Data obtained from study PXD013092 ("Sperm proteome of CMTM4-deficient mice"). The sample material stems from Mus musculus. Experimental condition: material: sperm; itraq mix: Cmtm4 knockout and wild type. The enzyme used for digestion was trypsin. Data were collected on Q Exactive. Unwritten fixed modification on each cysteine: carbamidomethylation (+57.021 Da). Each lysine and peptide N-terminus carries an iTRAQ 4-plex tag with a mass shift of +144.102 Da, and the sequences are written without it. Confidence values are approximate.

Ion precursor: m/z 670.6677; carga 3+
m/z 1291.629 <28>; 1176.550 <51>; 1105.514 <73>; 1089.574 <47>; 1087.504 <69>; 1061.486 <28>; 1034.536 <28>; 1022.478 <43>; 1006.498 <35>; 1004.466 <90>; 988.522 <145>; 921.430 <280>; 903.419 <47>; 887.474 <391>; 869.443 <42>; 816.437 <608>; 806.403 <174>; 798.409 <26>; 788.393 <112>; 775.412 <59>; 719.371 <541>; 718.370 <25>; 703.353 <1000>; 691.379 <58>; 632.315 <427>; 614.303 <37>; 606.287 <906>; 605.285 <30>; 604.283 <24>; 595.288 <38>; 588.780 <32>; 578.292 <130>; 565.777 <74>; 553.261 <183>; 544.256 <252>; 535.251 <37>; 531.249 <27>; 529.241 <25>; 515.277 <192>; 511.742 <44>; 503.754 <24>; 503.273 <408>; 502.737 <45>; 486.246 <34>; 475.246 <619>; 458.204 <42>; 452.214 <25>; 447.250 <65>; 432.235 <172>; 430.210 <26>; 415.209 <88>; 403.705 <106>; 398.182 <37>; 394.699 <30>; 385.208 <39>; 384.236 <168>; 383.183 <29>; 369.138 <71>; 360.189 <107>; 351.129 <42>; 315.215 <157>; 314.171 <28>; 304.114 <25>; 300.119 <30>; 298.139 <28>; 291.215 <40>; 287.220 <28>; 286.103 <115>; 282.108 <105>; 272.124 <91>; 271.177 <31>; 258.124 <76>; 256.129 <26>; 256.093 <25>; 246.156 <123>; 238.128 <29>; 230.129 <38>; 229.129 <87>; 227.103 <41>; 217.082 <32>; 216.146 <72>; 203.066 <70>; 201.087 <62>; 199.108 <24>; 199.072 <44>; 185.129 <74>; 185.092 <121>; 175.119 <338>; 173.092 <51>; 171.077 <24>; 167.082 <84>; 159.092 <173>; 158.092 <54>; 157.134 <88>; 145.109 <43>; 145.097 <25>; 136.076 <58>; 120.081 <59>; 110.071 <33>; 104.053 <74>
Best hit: AVCMLSN[+0.9840]TTAIAEAWAR (prob. 99%)
Mods: deamidation on N7
Calculated mass: 2008.9832 Da
Precursor mass error: -1.0 ppm
Bonds covered: 16 of 16
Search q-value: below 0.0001
Measured neutral mass: 2008.981 Da
Residues the ladder does not order: none
Fragment assignments: imm M (104.05), int TA-28 (145.10), whole tag (145.11), int AI-28 (157.13), y1-17 (158.09), imm W (159.09), int TA (173.09), y1 (175.12), int AI (185.13), int N[+0.9840]T-18 (199.07), int AE (201.09), int SN[+0.9840] (203.07), b1 (216.15), int N[+0.9840]T (217.08), y2-17 (229.13), int AW-28 (230.13), y2 (246.16), int AW (258.12), int AEA (272.12), int SN[+0.9840]T-18 (286.10), a2 (287.22), int SN[+0.9840]T (304.11), int IAE (314.17), b2 (315.22), int AIAE (385.21), y3-17 (415.21), y3 (432.24), a3 (447.25), int AEAW (458.20), b3 (475.25), y4-17 (486.25), y4 (503.27), a4 (578.29), b4 (606.29), y5-18 (614.30), y5 (632.32), a5 (691.38), y6 (703.35), b5 (719.37), b6-18 (788.39), b6 (806.40), y7 (816.44), y8 (887.47), b7-18 (903.42), b7 (921.43), y9 (988.52), b8-18 (1004.47), b8 (1022.48), y10 (1089.57), b9-18 (1105.51), b10-18 (1176.55), y12 (1291.63)